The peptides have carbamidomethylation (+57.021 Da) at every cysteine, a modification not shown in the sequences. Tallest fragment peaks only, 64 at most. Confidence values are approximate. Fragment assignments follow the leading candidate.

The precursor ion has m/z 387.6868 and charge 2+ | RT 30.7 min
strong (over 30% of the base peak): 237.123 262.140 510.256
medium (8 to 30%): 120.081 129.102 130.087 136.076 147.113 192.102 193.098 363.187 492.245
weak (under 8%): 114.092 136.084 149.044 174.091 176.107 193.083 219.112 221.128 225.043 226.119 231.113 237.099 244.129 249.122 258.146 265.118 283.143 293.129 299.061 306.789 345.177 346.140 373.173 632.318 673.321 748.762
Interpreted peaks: 147.113 -> y1 +K | 262.140 -> y2 +D | 363.187 -> y3 +T | 510.256 -> y4 +F | 673.321 -> y5 +Y | 265.118 -> b2 +TY | 129.102 -> y1-H2O | 130.087 -> y1-NH3 | 244.129 -> y2-H2O | 345.177 -> y3-H2O | 492.245 -> y4-H2O | 237.123 -> a2 | 221.128 -> int FT-CO | 231.113 -> int FT-H2O | 249.122 -> int FT | 120.081 -> F immonium | 136.076 -> Y immonium
First choice: TYFTDK
Estimated confidence: 0.99
Other contenders: nothing close
Formula: C36H51N7O12
Precursor mass error: -0.7 ppm
Source protein: Calnexin (CANX, P27824)
Residues: 228-233
Organism: Homo sapiens

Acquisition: Species of origin: Homo sapiens. Protease used: trypsin. The peptide ions were fragmented by HCD.